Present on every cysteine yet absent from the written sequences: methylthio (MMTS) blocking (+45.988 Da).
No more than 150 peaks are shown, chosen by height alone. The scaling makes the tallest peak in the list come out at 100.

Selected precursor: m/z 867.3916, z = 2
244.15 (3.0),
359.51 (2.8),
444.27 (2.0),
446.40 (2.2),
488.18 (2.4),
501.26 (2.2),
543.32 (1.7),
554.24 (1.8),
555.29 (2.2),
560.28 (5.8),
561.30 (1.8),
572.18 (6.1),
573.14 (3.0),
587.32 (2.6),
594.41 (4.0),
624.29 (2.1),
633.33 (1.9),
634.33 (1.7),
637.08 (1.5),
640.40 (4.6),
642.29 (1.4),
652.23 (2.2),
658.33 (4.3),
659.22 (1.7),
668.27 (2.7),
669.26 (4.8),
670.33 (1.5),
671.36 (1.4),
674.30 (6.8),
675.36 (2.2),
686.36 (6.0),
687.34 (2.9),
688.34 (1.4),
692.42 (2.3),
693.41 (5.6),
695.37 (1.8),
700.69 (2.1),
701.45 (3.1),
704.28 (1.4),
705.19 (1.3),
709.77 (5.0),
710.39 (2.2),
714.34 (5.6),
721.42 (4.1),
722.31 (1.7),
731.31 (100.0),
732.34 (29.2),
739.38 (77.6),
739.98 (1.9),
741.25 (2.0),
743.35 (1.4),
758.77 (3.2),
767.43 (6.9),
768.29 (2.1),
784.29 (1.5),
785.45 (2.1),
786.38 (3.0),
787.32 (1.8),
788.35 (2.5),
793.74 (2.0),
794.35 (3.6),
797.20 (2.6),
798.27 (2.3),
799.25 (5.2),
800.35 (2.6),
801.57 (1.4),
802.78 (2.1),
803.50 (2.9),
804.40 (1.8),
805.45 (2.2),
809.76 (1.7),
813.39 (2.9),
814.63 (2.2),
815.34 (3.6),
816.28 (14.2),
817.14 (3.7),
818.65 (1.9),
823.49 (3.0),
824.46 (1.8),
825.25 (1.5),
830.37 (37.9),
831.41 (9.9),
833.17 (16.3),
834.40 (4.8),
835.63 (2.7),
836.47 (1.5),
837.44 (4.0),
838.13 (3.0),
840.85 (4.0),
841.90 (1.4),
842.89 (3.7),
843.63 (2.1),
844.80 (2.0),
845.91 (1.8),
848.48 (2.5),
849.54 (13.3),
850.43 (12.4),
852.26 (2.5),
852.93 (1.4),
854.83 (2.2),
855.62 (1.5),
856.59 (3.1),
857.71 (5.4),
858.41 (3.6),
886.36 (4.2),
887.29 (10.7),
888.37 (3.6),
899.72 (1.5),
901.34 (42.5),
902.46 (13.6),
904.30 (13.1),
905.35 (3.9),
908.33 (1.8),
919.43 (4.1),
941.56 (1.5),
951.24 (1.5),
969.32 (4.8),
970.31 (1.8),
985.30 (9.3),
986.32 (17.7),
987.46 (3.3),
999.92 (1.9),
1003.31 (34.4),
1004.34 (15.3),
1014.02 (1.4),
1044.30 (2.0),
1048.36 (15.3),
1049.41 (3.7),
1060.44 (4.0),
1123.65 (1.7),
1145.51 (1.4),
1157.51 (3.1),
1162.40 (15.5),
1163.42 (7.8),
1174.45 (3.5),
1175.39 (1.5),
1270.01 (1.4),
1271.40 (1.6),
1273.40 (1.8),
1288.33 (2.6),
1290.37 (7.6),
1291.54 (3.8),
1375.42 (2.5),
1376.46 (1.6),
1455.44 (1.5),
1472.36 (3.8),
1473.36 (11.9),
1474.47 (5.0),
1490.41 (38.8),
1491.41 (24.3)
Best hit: AEDQQNFAVGNNSDPK
Probability: 99%
Alternative assignments: none
Elemental formula: C71H108N22O29
Monoisotopic mass: 1732.7653 Da
Precursor mass error: +2.0 ppm
Explained intensity: 58%
Protein match: Heat shock factor-binding protein 1 (BEMITA_LOCUS1638, A0A9P0A104)
Protein's organism: Bemisia tabaci
Neutral mass: 1732.769 Da
Order not fixed by the main ion series: A1-Q5, P15-K16
Ion assignments:
244.15: y2
560.28: y5
674.30: y6
731.31: y7
830.37: y8
901.34: y9
1048.36: y10
1162.40: y11
572.18: b5
833.17: b7
904.30: b8
1003.31: b9
1060.44: b10
1174.45: b11
1288.33: b12
1375.42: b13
1490.41: b14
816.28: b7-17
887.29: b8-17
985.30: b9-18
986.32: b9-17
1473.36: b14-17
561.30: y5 isotope
573.14: b5 isotope
675.36: y6 isotope
732.34: y7 isotope
817.14: b7-17 isotope
831.41: y8 isotope
888.37: b8-17 isotope
902.46: y9 isotope
905.35: b8 isotope
987.46: b9-17 isotope
1004.34: b9 isotope
1049.41: y10 isotope
1163.42: y11 isotope
1175.39: b11 isotope
1376.46: b13 isotope
1474.47: b14-17 isotope
1491.41: b14 isotope

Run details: The material is from Bemisia tabaci. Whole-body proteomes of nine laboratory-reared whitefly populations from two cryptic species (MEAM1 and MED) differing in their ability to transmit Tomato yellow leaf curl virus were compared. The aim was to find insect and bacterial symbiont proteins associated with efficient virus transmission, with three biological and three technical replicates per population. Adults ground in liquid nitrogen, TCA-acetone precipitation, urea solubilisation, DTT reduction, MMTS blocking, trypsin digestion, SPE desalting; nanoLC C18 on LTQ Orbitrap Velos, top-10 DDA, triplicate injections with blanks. Conditions of this sample: material: whole adult insects; medium: cotton seedlings. The peptides result from digestion with trypsin. Instrument for these spectra: LTQ Orbitrap Velos. The fragment scans are low resolution (about ±0.5 m/z).